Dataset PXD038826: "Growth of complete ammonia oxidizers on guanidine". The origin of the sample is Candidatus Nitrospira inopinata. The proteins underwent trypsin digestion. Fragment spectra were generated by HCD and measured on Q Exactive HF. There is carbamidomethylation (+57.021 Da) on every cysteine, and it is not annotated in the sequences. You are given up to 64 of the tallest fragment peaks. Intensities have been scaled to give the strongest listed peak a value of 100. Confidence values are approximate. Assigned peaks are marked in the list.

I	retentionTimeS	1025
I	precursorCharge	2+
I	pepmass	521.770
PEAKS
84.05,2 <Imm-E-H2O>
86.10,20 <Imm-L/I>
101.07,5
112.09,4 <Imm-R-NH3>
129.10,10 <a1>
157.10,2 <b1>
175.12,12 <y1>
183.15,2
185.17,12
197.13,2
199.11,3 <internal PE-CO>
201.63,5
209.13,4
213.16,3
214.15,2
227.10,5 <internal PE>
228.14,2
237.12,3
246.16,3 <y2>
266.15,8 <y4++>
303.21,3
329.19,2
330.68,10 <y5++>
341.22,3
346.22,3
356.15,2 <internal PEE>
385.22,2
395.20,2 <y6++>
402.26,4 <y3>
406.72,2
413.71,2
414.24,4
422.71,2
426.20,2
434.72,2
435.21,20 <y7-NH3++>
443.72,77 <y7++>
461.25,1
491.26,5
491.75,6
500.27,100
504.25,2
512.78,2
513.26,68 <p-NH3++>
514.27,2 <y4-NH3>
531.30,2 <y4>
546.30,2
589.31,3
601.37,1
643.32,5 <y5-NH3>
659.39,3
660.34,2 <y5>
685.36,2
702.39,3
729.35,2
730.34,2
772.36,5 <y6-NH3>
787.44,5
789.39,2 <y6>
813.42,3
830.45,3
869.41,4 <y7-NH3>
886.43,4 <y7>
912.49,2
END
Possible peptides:
- (+43.01)-LPEEERAR (90%)
Elemental formula: C42H71N15O16 | Theoretical neutral mass: 1041.5203 Da | Explained intensity: 57% | Bond coverage: 7 of 7 | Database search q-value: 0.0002 | Protein match: Chlorite dismutase (cld, A0A0S4KKY5) | Observed mass: 1041.525 Da